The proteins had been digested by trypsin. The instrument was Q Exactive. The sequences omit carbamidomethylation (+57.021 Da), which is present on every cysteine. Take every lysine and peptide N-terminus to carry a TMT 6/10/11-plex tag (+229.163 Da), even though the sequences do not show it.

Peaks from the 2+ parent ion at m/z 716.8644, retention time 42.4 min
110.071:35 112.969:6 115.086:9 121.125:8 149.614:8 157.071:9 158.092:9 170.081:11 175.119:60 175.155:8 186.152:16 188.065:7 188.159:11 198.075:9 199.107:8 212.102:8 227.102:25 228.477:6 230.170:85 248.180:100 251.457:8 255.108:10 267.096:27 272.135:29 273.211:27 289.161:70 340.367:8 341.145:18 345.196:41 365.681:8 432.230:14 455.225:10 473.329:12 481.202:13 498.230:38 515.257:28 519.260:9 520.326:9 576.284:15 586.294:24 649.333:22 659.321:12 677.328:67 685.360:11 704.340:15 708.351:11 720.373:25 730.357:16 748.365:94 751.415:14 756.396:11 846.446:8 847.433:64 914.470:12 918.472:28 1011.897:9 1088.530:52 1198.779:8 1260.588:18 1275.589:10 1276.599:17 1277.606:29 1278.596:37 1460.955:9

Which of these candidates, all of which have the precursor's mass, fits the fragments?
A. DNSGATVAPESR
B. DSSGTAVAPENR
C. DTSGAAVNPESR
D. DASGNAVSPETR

B
Matching b and y ions: 3 for A, 16 for B, 3 for C and 3 for D.

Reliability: almost certain, 99%
Peaks accounted for:
ion	m/z
y1	175.119
y2	289.161
y4	515.257
y5	586.294
y6	685.360
y7	756.396
y9	914.470
y11	1088.530
b1	345.196
b2	432.230
b3	519.260
b4	576.284
b5	677.328
b6	748.365
b7	847.433
b8	918.472
y1-NH3	158.092
y2-NH3	272.135
y4-NH3	498.230
b5-H2O	659.321
b6-H2O	730.357
a5	649.333
a6	720.373
p-NH3 2+	708.351
int. PE-CO	199.107
int. PE	227.102
int. PEN	341.145
tag ion	230.170